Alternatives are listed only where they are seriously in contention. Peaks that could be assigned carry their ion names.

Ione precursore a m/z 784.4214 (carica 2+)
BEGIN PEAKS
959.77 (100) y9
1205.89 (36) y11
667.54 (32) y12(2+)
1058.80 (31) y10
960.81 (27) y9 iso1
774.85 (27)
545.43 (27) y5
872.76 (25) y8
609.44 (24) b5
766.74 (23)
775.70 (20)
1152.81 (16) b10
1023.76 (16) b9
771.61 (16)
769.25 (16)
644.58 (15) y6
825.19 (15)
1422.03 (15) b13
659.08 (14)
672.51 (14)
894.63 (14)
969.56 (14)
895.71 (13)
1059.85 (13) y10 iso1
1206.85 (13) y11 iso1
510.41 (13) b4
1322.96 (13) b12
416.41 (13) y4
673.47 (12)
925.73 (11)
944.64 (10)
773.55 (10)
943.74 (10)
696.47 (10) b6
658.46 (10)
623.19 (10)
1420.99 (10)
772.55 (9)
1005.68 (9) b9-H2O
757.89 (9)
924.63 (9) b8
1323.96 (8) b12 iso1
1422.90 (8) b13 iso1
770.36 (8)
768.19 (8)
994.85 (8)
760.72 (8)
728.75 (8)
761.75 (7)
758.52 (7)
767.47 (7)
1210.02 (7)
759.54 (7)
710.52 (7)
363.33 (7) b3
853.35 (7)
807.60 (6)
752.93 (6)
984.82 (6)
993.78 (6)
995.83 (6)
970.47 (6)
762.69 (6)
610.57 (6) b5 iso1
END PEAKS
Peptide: SFQFVSDLVEGLVK
Confidence in the match: secure
Competing matches: none found
Mods: none
Monoisotopic mass: 1566.8294 Da
Mass error: -0.7 ppm
Cleavages seen: 10 of 13
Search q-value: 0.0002
Precursor neutral mass: 1566.828 Da
Residues whose order the peaks leave open: S1-F2, D7-L8, G11-L12

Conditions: The sample was sourced from Selaginella moellendorffii. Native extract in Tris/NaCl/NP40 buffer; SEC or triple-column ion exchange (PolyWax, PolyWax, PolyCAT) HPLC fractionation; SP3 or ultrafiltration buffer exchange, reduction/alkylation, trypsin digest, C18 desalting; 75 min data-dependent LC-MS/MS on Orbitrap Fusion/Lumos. Sample conditions: run type: fraction series; material: green tissue; extract: native protein extract, size exclusion chromatography; fraction: SEC fraction 04. For digestion, trypsin was used. The data come from Orbitrap Fusion Lumos. The fragment scans are low resolution (about ±0.5 m/z).